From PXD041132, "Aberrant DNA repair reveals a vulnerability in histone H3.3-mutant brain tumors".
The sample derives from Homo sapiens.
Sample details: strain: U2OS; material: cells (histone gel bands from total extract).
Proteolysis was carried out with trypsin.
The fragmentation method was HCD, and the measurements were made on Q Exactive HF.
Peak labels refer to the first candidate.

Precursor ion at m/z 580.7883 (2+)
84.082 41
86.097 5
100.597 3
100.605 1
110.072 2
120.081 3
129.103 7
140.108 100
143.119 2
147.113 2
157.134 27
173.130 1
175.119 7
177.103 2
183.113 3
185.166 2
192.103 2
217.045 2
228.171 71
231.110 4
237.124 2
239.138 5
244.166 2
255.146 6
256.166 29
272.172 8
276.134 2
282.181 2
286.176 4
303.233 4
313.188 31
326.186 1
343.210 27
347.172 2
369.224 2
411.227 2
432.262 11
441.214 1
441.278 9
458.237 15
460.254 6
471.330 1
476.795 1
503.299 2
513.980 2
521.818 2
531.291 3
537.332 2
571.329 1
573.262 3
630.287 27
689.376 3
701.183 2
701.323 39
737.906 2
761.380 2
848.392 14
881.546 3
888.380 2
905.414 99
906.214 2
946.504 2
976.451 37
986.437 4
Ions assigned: Imm-F = 120.081, a1 = 157.134, y1 = 175.119, a2 = 228.171, b2-NH3 = 239.138, y2-NH3 = 255.146, b2 = 256.166, y2 = 272.172, internal-AGF = 276.134, b3 = 313.188, y3-NH3 = 326.186, y3 = 343.210, internal-AGFA = 347.172, a4 = 432.262, y4-NH3 = 441.214, y4 = 458.237, b4 = 460.254, a5 = 503.299, b5 = 531.291, y5 = 573.262, y6 = 630.287, y7 = 701.323, y8 = 848.392, y9-NH3 = 888.380, y9 = 905.414, y10 = 976.451
Ranking:
1. K(prop)AGFAGDDAPR, probability 85%
Formula: C50H77N15O17
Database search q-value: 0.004
Specificity: one end was not made by the enzyme